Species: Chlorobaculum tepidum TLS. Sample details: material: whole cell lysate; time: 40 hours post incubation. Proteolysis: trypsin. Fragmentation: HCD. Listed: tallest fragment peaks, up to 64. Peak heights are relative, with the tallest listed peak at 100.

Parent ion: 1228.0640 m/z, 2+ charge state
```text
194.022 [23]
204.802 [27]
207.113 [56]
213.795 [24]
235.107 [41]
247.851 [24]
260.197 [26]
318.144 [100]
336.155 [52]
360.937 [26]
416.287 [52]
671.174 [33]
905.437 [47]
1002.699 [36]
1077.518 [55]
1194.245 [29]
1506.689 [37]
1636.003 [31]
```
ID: SFTIGDNVDSDNITAN[-17.0265]YDNGVLK
Chance of being right: 20%
Other candidates: SFTIGDNVDSDNITANYDN[-17.0265]GVLK 20%
The site of the modification is ambiguous.
Observed mass: 2454.113 Da
Fragment assignments, taking the likeliest candidate:
  207.113 a2
  235.107 b2
  260.197 y2
  318.144 b3-H2O
  336.155 b3
  416.287 y4
  905.437 y8
  1077.518 y10
  1506.689 y14